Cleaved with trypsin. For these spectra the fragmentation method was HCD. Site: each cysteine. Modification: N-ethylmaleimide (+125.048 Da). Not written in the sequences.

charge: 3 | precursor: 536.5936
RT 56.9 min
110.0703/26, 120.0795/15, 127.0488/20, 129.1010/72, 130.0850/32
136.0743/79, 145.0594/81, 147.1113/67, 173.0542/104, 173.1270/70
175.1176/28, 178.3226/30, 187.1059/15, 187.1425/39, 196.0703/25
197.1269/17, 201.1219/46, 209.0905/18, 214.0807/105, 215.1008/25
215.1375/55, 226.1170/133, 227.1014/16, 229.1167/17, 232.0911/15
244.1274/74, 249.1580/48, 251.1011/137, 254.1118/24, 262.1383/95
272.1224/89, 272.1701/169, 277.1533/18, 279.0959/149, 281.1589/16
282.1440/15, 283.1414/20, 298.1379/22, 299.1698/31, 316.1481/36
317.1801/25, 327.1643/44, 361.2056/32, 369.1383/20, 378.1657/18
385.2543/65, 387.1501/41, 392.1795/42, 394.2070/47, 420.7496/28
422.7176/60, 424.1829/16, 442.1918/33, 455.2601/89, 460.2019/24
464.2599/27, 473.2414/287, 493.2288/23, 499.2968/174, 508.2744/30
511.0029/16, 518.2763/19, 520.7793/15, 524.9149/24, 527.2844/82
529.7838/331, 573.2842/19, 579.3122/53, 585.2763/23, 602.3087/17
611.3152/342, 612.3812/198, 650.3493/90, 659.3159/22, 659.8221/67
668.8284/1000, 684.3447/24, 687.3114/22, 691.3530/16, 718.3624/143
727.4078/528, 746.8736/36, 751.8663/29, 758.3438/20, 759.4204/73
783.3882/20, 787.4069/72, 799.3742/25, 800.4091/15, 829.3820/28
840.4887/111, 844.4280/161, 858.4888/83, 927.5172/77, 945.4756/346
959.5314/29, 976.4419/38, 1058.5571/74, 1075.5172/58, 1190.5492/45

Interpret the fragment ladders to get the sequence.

Precursor m/z 536.5936 at 3+ works out to 1606.759 Da neutral mass.

y ladder, read from the C-terminal end, beginning with water plus a proton (19.018):
y1 147.1113: +128.0935 = K
y2 262.1383: +115.0270 = D
y3 361.2056: +99.0673 = V
y4 508.2744: +147.0688 = F
y5 579.3122: +71.0378 = A
y6 650.3493: +71.0371 = A
y7 787.4069: +137.0576 = H
y8 844.4280: +57.0211 = G
y9 945.4756: +101.0476 = T
y10 1058.5571: +113.0815 = L/I
Delta (MH+ - last y): 549.21 = residues not identified by this step

The b ions, taken from the N-terminus, build up from a proton (1.007):
b2 173.0542: +172.0469 = a gap (could be D + G, in either order)
b3 272.1224: +99.0682 = V
b4 387.1501: +115.0277 = D

Between the cleavages of b 387.1501 and y 1058.5571, by the precursor mass: 163.07 = Y

From these steps alone: {172.0469}VDYLTGHAAFVDK. I and L are not distinguished.

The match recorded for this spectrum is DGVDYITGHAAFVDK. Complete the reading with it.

172.0469 Da is DG, whose residues add up to 172.048.
Whole peptide: calculated 1606.763 Da, measured 1606.759.

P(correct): 99%
Peak labels: {"147.1113": "y1", "262.1383": "y2", "361.2056": "y3", "508.2744": "y4", "579.3122": "y5", "650.3493": "y6", "787.4069": "y7", "394.2070": "y7 2+", "844.4280": "y8", "422.7176": "y8 2+", "945.4756": "y9", "473.2414": "y9 2+", "1058.5571": "y10", "529.7838": "y10 2+", "611.3152": "y11 2+", "668.8284": "y12 2+", "718.3624": "y13 2+", "746.8736": "y14 2+", "173.0542": "b2", "272.1224": "b3", "387.1501": "b4", "129.1010": "y1-H2O", "130.0850": "y1-NH3", "520.7793": "y10-H2O 2+", "602.3087": "y11-H2O 2+", "659.8221": "y12-H2O 2+", "254.1118": "b3-H2O", "369.1383": "b4-H2O", "145.0594": "a2", "244.1274": "a3", "187.1059": "internal VD-CO", "187.1425": "internal IT-CO", "197.1269": "internal IT-H2O", "215.1008": "internal VD", "215.1375": "internal IT", "249.1580": "internal YI-CO", "251.1011": "internal DY-CO", "277.1533": "internal YI", "279.0959": "internal DY", "378.1657": "internal VDY", "392.1795": "internal DYI", "493.2288": "internal DYIT", "110.0703": "imm. H", "120.0795": "imm. F", "136.0743": "imm. Y"}